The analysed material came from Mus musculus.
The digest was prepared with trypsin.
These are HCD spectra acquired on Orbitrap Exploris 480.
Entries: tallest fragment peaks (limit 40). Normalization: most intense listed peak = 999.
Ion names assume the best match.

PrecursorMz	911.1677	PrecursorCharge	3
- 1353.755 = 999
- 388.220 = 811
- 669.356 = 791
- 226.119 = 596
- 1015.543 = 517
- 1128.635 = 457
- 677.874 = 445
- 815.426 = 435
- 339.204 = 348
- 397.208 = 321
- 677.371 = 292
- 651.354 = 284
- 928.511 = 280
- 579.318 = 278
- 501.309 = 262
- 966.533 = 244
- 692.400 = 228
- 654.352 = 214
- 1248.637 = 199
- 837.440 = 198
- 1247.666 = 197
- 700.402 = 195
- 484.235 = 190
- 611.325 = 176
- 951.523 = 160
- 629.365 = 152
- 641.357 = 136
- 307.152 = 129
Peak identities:
388.220,y(4)+
501.309,y(5)+ +L
629.365,y(6)+ +Q
700.402,y(7)+ +A
815.426,y(8)+ +D
928.511,y(9)+ +L
1015.543,y(10)+ +S
1128.635,y(11)+ +L
1353.755,y(13)+ +PQ
677.371,y(13)++
669.356,b(8)+
837.440,b(10)+ +PA
651.354,b(8)-H2O+
1247.666,b(14)-H2O+
226.119,int PQ
339.204,int IPQ
397.208,int PALD
677.874,y(13)++ isotope
Putative IDs:
#1 GAGEAGLLPALDLSIPQLSLDAQLPSGK (90%)
Mods: none
Formula: C121H203N31O40
Calculated mass: 2730.4804 Da
Bond coverage: 11 of 27
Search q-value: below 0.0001
Organism: Mus musculus
Order not shown by the fragments: G1-L8, P9-A10, L11-I15, P16-Q17, P25-K28